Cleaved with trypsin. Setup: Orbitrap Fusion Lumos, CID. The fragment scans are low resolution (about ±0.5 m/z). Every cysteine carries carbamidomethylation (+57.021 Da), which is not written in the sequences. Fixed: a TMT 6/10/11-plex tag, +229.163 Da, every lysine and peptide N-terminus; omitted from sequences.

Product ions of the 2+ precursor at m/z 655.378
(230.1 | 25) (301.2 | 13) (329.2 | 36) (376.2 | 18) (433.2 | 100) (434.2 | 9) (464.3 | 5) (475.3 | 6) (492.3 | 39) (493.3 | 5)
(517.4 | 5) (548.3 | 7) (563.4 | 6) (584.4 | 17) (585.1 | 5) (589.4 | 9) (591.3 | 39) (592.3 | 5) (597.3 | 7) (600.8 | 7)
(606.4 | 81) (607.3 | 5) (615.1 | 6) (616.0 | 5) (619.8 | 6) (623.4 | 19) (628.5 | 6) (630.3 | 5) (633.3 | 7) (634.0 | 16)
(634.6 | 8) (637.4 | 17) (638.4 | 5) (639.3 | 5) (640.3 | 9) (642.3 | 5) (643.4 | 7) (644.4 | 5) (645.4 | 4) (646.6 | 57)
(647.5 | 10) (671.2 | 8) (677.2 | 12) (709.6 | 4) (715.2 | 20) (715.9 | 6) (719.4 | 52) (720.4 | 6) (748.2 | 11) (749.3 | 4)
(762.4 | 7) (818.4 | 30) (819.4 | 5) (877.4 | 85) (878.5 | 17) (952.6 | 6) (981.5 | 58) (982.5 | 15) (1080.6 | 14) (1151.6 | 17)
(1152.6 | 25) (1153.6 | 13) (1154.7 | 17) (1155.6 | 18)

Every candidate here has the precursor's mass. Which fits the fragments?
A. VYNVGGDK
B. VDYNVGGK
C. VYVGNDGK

Answer: C
b and y ions with a match: 9 for A, 8 for B and 11 for C.

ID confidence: high
Fragment matches:
301.2: a1
329.2: b1
376.2: y1
433.2: y2
434.2: y2 iso1
464.3: a2
475.3: b2-NH3
492.3: b2
493.3: b2 iso1
548.3: y3
563.4: a3
591.3: b3
592.3: b3 iso1
630.3: b4-H2O
646.6: p-H2O 2+
719.4: y5
720.4: y5 iso1
762.4: b5
818.4: y6
819.4: y6 iso1
877.4: b6
878.5: b6 iso1
981.5: y7
982.5: y7 iso1